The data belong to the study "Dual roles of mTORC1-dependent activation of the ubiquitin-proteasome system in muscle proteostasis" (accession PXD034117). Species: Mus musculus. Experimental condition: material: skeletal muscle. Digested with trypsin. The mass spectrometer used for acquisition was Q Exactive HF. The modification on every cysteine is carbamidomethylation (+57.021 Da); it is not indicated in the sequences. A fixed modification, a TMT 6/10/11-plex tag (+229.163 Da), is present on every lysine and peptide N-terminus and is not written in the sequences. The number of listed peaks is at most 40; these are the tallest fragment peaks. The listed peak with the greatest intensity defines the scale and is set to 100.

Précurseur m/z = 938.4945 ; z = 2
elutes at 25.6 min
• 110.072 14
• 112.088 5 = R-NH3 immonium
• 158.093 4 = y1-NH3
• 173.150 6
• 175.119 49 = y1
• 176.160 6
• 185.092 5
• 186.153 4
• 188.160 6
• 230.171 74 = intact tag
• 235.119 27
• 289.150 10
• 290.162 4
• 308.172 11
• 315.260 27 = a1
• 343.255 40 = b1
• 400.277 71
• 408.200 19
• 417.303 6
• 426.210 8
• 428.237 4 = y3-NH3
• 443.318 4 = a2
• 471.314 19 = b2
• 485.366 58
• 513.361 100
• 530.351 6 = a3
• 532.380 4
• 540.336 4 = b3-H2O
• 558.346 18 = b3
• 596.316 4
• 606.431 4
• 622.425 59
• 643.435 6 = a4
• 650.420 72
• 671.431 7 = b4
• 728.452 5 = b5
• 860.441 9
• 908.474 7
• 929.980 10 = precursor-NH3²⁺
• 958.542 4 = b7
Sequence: LQSIGTENTEENRR, very strong, 99%
Modifications: only the fixed ones
Formula: C73[13C]4H131N24[15N]O29
Calculated mass: 1874.9649 Da
Mass error: +5.1 ppm
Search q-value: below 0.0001
Precursor neutral mass: 1874.974 Da
Stretches of unproven order: T6-E7, N8-R13